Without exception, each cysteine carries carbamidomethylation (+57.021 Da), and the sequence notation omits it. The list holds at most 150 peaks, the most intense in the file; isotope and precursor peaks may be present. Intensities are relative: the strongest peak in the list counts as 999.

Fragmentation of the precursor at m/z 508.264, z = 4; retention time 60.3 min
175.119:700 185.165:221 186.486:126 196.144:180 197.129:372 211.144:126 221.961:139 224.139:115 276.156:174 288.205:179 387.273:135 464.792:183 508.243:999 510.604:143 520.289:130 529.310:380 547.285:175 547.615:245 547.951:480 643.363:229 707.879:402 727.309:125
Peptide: QLMQDELDRKEEQVLR, probability 90%
Monoisotopic mass: 2029.0262 Da | Matched intensity: 40% | Species: Rattus norvegicus | Neutral mass: 2029.027 Da
Fragment annotation: [(175.119, "y1"), (224.139, "b2-H2O"), (288.205, "y2"), (387.273, "y3"), (510.604, "y12+++"), (529.310, "y8++"), (643.363, "y10++"), (707.879, "y11++"), (727.309, "b6-H2O")]

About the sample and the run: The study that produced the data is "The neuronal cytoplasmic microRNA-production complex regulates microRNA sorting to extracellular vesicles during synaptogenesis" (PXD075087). The sample comes from Rattus norvegicus. Sample conditions: material: primary embryonic neurons; time: 7 days in vitro; treatment: TRBP antibody immunoprecipitation. Protease: trypsin. MS instrument: Q Exactive Plus.